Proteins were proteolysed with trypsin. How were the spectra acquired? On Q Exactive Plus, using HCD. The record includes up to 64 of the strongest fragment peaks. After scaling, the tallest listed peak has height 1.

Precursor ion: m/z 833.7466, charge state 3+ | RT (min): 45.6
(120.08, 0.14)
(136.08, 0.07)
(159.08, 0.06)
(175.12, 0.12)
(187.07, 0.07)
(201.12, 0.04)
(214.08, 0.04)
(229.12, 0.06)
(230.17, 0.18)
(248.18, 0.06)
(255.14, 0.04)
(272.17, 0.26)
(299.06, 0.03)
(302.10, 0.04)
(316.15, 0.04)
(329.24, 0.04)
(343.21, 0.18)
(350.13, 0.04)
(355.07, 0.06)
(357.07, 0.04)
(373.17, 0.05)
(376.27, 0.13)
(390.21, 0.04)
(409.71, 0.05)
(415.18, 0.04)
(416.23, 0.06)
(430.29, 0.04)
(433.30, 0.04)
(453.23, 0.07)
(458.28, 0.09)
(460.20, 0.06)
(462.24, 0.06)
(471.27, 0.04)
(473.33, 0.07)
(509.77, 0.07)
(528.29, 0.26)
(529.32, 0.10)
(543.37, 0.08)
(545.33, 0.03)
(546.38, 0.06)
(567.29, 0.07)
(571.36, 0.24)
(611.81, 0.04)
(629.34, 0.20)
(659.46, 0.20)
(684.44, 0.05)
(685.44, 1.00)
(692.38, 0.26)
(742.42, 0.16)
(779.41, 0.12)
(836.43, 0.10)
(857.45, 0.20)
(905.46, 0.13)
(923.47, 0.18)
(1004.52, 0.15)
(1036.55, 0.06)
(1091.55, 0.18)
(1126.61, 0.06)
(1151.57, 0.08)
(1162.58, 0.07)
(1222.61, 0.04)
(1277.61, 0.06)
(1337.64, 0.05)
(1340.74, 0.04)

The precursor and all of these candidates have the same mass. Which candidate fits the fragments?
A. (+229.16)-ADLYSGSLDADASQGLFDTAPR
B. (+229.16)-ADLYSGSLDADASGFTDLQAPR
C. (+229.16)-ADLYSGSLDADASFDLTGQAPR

Final answer: C, (+229.16)-ADLYSGSLDADASFDLTGQAPR. Count the b and y ions that match: 17 for A, 18 for B and 21 for C.

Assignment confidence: confident, 99%
Peak assignments: 120.08 [immonium F], 136.08 [immonium Y], 159.08 [int AS], 175.12 [y1+], 187.07 [int DA], 201.12 [int SL], 229.12 [int DL], 230.17 [tag ion], 255.14 [y2-NH3+], 272.17 [y2+], 302.10 [int DAD], 316.15 [int SLD], 343.21 [y3+], 350.13 [int SFD], 373.17 [int GSLD], 415.18 [int LDAD], 416.23 [b2+], 471.27 [y4+], 528.29 [y5+], 629.34 [y6+], 692.38 [b4+], 742.42 [y7+], 779.41 [b5+], 836.43 [b6+], 857.45 [y8+], 905.46 [b7-H2O+], 923.47 [b7+], 1004.52 [y9+], 1036.55 [b8+], 1091.55 [y10+], 1151.57 [b9+], 1162.58 [y11+], 1222.61 [b10+], 1277.61 [y12+], 1337.64 [b11+]